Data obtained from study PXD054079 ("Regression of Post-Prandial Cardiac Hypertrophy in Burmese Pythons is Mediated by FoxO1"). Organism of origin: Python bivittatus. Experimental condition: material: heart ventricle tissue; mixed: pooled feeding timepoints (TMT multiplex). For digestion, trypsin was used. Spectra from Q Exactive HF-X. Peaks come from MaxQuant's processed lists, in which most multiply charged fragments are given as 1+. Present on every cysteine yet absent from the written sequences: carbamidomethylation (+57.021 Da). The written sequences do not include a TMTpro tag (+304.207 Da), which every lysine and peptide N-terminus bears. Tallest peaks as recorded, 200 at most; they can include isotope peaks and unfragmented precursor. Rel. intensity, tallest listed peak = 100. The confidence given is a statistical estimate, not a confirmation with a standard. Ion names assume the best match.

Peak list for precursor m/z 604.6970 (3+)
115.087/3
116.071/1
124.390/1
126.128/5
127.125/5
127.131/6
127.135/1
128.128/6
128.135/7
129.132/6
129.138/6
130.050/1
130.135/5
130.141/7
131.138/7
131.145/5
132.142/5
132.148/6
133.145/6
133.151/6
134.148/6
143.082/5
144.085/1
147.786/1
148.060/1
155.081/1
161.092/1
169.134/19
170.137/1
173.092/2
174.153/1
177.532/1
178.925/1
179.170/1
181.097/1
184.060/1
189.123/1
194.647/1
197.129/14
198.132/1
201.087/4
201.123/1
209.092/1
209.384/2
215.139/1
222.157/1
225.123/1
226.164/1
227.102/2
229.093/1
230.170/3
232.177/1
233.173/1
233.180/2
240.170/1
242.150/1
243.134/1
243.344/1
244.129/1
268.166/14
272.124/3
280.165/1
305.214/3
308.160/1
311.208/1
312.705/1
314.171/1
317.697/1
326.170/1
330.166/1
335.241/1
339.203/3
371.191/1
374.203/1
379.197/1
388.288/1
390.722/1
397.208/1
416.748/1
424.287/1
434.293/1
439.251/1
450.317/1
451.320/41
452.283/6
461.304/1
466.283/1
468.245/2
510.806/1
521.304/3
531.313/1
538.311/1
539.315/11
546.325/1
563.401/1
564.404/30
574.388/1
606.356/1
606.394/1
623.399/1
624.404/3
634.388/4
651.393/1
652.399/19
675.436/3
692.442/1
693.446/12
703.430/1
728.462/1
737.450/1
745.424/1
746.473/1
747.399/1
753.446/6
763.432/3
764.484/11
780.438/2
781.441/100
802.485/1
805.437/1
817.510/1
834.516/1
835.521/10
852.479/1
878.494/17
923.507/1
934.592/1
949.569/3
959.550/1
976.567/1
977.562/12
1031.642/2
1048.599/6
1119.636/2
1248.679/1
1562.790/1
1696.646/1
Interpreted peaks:
b4: 781.441
y1: 451.320
y2: 564.404
b3: 652.399
int PV-CO: 169.134
b5: 878.494
int PV: 197.129
int PVA: 268.166
y3: 693.446
b6: 977.562
y4: 764.484
b2: 539.315
y5: 835.521
reporter: 131.138
reporter: 130.141
reporter: 128.135
reporter: 129.138
b1: 452.283
b7: 1048.599
reporter: 132.148
reporter: 134.148
reporter: 133.151
reporter: 133.145
reporter: 127.131
a4: 753.446
reporter: 129.132
reporter: 128.128
reporter: 126.128
reporter: 127.125
reporter: 132.142
reporter: 130.135
reporter: 131.145
int AA: 143.082
int AE: 201.087
b3-H2O: 634.388
intact tag: 305.214
b2-H2O: 521.304
y3-H2O: 675.436
a3: 624.404
int AA-CO: 115.087
b4-H2O: 763.432
a6: 949.569
int PVAA: 339.203
int AAE: 272.124
b8: 1119.636
int AE-CO: 173.092
y7: 1031.642
int PVAAE: 468.245
int EP: 227.102
int LE-CO: 215.139
int PV-CO isotope: 170.137
y6: 934.592
y5-H2O: 817.510
a1: 424.287
y1++: 226.164
int PV isotope: 198.132
b6-H2O: 959.550
int LE: 243.134
int LE-H2O: 225.123
int EP-H2O: 209.092
b9: 1248.679
y1-NH3: 434.293
y4-H2O: 746.473
int AEL: 314.171
int EPV: 326.170
int EPVA: 397.208
int VAA: 242.150
int EPV-H2O: 308.160
int SLE: 330.166
int AA isotope: 144.085
reporter: 127.135
int VAAE: 371.191
int SL: 201.123
Leading candidate: FSLEPVAAELK
ID confidence: 99%
Modified residues: only the fixed ones
Molecular formula: C72[13C]14H140N14[15N]4O23
Theoretical neutral mass: 1811.0690 Da
Precursor mass error: +0.1 ppm
Bonds covered: 10 of 10
From protein: Phosphoglycerate kinase (PGK1, A0A9F2N9F4)
Taxon: Python bivittatus